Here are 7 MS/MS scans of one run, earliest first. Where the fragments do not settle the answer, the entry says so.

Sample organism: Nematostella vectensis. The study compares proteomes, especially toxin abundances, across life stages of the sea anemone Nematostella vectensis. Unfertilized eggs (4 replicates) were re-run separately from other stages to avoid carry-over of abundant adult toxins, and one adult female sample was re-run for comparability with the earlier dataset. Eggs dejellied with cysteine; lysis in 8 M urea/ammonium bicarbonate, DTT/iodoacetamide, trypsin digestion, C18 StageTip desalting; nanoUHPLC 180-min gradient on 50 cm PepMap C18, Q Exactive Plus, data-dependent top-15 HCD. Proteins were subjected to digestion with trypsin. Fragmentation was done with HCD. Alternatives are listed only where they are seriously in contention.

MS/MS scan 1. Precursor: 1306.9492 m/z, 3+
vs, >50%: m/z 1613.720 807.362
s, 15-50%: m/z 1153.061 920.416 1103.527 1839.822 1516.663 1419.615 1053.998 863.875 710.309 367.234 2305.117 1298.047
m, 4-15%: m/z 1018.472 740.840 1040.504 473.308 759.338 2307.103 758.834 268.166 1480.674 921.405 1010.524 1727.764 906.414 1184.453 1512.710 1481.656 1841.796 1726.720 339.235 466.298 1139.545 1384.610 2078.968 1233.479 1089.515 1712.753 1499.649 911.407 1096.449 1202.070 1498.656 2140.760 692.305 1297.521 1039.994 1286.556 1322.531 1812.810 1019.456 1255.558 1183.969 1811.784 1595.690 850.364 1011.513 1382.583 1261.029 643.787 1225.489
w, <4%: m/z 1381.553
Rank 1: TFLGSNSDYC[+57.0215]VHHAHIPVAVVPPPPEHEESQSHKD as its M+1 isotope
Reliability: 90%
Mods: carbamidomethylation on C10
Peaks accounted for:
268.166	PVA internal
367.234	PVAV internal
466.298	PVAVV internal
710.309	y12^2
758.834	y13^2
759.338	y13^2 M+1
807.362	y14^2
863.875	b15^2
906.414	y16^2
911.407	b16-H2O^2
920.416	b16^2
1018.472	b18^2
1039.994	y19^2
1040.504	y19^2 M+1
1053.998	b19^2
1096.449	y9
1103.527	b20^2
1153.061	b21^2
1225.489	y10
1419.615	y12
1498.656	y13-H2O
1499.649	y13-NH3
1516.663	y13
1595.690	y14-H2O
1613.720	y14
1726.720	b15
1839.822	b16
2305.117	b21

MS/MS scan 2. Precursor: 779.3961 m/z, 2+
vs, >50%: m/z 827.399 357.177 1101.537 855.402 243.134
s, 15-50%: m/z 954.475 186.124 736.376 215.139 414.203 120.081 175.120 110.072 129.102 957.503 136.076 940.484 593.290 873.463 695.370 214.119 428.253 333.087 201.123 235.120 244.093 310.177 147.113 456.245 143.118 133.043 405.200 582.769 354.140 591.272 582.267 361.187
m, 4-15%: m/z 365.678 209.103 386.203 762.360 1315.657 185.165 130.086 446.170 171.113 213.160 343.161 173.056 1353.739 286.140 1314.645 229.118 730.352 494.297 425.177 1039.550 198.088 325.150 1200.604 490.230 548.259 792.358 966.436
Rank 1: IENVFVC[+57.0215]GGSALYK as its M+1 isotope
Reliability: 99%
Mods: carbamidomethylation on C7
Peaks accounted for:
120.081	F immonium
129.102	y1-H2O
130.086	y1-NH3
133.043	C(cam) immonium
136.076	Y immonium
147.113	y1
215.139	a2
243.134	b2
310.177	y2
325.150	ENV-H2O internal
343.161	ENV internal
357.177	b3
361.187	NVF internal
428.253	a4
456.245	b4
490.230	ENVF internal
494.297	y4
695.370	y7
855.402	y8
954.475	y9
1101.537	y10
1200.604	y11
1314.645	y12
1315.657	y12 M+1

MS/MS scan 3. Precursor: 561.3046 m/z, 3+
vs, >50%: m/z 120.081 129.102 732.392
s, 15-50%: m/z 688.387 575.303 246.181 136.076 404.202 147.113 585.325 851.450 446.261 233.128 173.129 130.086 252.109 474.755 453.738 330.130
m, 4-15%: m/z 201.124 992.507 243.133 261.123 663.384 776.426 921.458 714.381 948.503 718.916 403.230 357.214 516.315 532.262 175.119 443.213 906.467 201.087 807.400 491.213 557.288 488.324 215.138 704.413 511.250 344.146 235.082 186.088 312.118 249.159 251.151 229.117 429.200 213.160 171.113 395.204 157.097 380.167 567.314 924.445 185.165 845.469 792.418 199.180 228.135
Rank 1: KLVEDFPYIEAEVK as its M+2 isotope
Reliability: 99%
Mods: none
Peaks accounted for:
120.081	F immonium
129.102	y1-H2O
130.086	y1-NH3
136.076	Y immonium
147.113	y1
185.165	LV-CO internal
201.087	EA internal
201.124	VE-CO internal
213.160	LV internal
215.138	IE-CO internal
229.117	VE internal
233.128	PY-CO internal
243.133	IE internal
246.181	y2
261.123	PY internal
312.118	EAE-H2O internal
330.130	EAE internal
344.146	VED internal
357.214	y3-H2O
429.200	EAEV internal
443.213	IEAE internal
446.261	y4
474.755	y8^2
491.213	VEDF internal
557.288	y5-H2O
567.314	b5-H2O
575.303	y5
585.325	b5
688.387	y6
714.381	b6-H2O
732.392	b6
851.450	y7
948.503	y8
992.507	b8

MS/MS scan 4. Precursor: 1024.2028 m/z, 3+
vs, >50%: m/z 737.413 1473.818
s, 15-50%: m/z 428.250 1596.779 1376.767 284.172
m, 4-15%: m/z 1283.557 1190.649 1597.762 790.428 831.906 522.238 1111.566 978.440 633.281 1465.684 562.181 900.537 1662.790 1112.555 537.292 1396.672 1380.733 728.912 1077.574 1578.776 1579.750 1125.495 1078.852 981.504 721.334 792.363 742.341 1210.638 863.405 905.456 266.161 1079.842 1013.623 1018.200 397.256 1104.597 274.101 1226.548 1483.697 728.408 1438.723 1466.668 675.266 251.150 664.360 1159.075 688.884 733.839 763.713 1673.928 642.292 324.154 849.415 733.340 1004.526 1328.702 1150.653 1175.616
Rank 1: KMFDQAAADFTGISLPPEHLFVSAVLHK as its M+1 isotope
Reliability: 99%
Mods: none
Peaks accounted for:
251.150	HL internal
266.161	y2-H2O
284.172	y2
324.154	PPE internal
397.256	y3
522.238	b4
633.281	b5-NH3
642.292	b12^2
688.884	y12^2
721.334	b6
728.408	y13-H2O^2
728.912	y13-NH3^2
733.340	b14-H2O^2
733.839	b14-NH3^2
737.413	y13^2
742.341	b14^2
792.363	b7
863.405	b8
900.537	y8
978.440	b9
1013.623	y9
1018.200	precursor-NH3^3
1125.495	b10
1150.653	y10
1159.075	b21^2
1210.638	y23^2
1226.548	b11
1283.557	b12
1376.767	y12
1396.672	b13
1465.684	b14-H2O
1466.668	b14-NH3
1473.818	y13
1483.697	b14
1578.776	b15-H2O
1579.750	b15-NH3
1596.779	b15
1673.928	y15

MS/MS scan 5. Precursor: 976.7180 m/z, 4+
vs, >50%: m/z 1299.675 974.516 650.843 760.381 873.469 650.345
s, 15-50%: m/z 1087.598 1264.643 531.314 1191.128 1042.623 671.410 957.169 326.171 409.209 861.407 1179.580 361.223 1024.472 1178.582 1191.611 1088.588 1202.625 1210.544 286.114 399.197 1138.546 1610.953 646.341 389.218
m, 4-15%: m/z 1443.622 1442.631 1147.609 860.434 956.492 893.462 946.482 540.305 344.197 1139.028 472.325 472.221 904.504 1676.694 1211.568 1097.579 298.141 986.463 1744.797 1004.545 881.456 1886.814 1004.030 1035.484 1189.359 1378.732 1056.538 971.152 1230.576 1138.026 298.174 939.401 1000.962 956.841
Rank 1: GIAFPTC[+57.0215]ISVN[+0.9840]NC[+57.0215]VC[+57.0215]HFSPLLSEPDITLNDGDLVK
Reliability: 30%
Next best: GIAFPTC[+57.0215]ISVNN[+0.9840]C[+57.0215]VC[+57.0215]HFSPLLSEPDITLNDGDLVK (prob. 30%); GIAFPTC[+57.0215]ISVNNC[+57.0215]VC[+57.0215]HFSPLLSEPDITLNDGDLVK as its M+1 isotope (prob. 30%)
Either deamidation, or the instrument picked a heavier isotope.
Peaks accounted for, taking the likeliest candidate:
298.174	SPL internal
326.171	PDI internal
361.223	a4
389.218	b4
472.221	PTC[+57.0215]I internal
531.314	y5
540.305	PLLSE internal
646.341	y6
650.345	y12^2
650.843	y12^2 M+1
760.381	y7
860.434	b8
873.469	y8
974.516	y9
986.463	y26^3
1087.598	y10
1202.625	y11
1299.675	y12

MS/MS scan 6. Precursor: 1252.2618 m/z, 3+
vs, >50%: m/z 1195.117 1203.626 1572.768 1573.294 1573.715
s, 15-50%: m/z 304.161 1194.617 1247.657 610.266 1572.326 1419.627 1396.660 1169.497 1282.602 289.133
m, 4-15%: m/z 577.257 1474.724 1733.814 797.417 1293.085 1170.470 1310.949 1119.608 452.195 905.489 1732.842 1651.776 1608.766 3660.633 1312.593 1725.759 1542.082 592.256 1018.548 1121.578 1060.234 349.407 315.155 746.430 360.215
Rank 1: C[+57.0215]KYSAPVGVWMSEIGTLN[+0.9840]QVIHLWQYDSADER as its M+1 isotope
Reliability: 70%
Next best: C[+57.0215]KYSAPVGVWMSEIGTLNQ[+0.9840]VIHLWQYDSADER as its M+1 isotope (prob. 20%)
Peaks accounted for, taking the likeliest candidate:
289.133	b2
304.161	y2
452.195	b3
577.257	y5
592.256	b5-H2O
610.266	b5
1169.497	y9
1396.660	y23^2
1419.627	y11
1474.724	y25^2
1572.768	y27^2
1608.766	b14
1651.776	y29^2

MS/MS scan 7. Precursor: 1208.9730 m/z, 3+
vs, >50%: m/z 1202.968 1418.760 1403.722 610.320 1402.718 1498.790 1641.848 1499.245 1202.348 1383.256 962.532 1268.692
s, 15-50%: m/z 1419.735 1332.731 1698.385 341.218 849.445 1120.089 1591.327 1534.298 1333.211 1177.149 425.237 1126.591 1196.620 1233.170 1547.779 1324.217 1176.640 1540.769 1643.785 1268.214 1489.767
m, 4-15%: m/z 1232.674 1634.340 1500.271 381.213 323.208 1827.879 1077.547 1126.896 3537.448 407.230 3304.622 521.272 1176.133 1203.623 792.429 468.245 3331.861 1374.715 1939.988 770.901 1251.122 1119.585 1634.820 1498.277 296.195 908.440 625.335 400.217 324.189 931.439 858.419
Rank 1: QVITNAC[+57.0215]ATQAILSVLLN[+0.9840]TAHPDIDLGPNLSSFK as its M+2 isotope
Reliability: 85%
Next best: something unlisted (prob. 15%)
Mods: carbamidomethylation on C7 and deamidation on N18
Peaks accounted for:
323.208	b3-H2O
324.189	b3-NH3
341.218	b3
381.213	y3
400.217	ITNA internal
425.237	b4-NH3
468.245	y4
610.320	b6-NH3
792.429	y7
849.445	y8
858.419	b8
962.532	y9
1077.547	y10
1120.089	y21^2
1176.640	y22^2
1177.149	y22^2 M+1
1233.170	y23^2
1268.692	y24^2
1324.217	y25-NH3^2
1332.731	y25^2
1374.715	y26-NH3^2
1383.256	y26^2
1402.718	y13
1403.722	y13 M+1
1418.760	y27^2
1489.767	y28-H2O^2
1498.790	y28^2
1534.298	y29^2
1591.327	y30^2
1641.848	y31^2
1698.385	y32^2
1939.988	y18